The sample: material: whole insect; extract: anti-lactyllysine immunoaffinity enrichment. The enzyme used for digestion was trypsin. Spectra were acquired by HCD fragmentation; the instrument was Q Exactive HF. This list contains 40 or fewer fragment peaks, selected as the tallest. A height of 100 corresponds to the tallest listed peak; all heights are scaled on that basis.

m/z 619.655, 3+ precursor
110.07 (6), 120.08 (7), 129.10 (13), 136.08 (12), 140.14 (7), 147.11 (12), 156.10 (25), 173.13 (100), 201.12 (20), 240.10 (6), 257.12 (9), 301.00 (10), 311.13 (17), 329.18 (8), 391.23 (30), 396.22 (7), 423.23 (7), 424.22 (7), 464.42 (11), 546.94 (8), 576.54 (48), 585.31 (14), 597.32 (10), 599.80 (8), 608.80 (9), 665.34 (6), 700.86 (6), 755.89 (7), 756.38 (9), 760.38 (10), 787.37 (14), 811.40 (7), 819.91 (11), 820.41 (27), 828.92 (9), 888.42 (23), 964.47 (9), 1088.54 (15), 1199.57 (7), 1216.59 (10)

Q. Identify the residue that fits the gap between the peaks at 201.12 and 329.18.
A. The separation is 128.06, consistent with glutamine (Q) at residue mass 128.06.

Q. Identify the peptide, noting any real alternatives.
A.
#1 TVQQAIQK(lac)TSDGHPFK	0.90

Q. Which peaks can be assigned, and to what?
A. 173.13 = a2, 391.23 = y3, 820.41 = y14-NH3(2+), 888.42 = y8, 201.12 = b2, 1088.54 = y9, 585.31 = y5, 787.37 = y7, 129.10 = y1-H2O, 147.11 = y1, 819.91 = y14-H2O(2+), 1216.59 = y10, 608.80 = y10(2+), 756.38 = y13-NH3(2+), 257.12 = int(QQ), 828.92 = y14(2+), 599.80 = y10-H2O(2+), 329.18 = b3, 1199.57 = y10-NH3, 120.08 = imm. F, 755.89 = y13-H2O(2+), 700.86 = y12(2+), 110.07 = imm. H

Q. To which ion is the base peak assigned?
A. m/z 173.13 is labelled a2, which refers to the first 2 residues (TV), charge 1+, minus CO.

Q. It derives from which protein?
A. Reticulon-like protein (LOC113206557, A0A6J1SB92, Frankliniella occidentalis), residues 339 to 354; the same sequence is also encoded elsewhere (other genes: 1).

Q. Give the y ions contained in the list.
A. y1, y3, y5, y7, y8, y9, y10, y12 and y14.

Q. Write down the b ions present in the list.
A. b2 and b3.